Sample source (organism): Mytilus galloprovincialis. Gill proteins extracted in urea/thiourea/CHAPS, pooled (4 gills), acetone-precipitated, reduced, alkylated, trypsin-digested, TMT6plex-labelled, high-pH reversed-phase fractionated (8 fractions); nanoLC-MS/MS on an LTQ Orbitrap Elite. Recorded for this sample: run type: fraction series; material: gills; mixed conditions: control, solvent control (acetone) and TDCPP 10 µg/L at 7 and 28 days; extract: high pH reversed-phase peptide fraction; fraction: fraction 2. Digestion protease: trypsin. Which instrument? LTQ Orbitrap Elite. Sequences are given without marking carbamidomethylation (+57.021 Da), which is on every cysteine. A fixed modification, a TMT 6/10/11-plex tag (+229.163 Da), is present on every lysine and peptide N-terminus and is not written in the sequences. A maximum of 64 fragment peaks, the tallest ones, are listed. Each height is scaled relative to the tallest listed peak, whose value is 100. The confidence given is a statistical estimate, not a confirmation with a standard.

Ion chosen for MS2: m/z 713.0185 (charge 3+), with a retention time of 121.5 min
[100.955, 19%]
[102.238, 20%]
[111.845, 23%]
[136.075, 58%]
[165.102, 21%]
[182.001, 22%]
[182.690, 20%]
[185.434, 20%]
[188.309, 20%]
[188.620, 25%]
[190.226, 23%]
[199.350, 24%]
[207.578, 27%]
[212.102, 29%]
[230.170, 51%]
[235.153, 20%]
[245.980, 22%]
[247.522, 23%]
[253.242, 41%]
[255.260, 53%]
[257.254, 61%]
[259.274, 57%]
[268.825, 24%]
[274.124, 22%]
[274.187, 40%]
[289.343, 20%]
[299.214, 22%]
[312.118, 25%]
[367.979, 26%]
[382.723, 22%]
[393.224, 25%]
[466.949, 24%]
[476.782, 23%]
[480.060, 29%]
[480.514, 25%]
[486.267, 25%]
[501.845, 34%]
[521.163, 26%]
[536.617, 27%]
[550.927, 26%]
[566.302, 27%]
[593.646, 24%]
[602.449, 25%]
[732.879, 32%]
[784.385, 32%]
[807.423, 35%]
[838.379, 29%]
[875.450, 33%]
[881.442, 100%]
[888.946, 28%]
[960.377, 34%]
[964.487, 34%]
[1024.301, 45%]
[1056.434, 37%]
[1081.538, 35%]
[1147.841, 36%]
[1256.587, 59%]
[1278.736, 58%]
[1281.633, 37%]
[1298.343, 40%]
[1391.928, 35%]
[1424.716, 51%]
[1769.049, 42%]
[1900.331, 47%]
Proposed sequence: GFTGVDSAYEPPSNPDVR
Est. probability: 90%
Mods: only the fixed ones
Theoretical neutral mass: 2136.0327 Da
Matched intensity: 21%
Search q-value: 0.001
Precursor neutral mass: 2136.034 Da
Stretches of unproven order: G1-A8, Y9-E10, P12-N14, P15-D16, V17-R18
Annotated peaks:
  881.442 y8
  1256.587 b10
  136.075 Imm-Y
  230.170 tag ion
  274.187 y2
  964.487 b8
  875.450 b7-H2O
  784.385 y7
  486.267 y4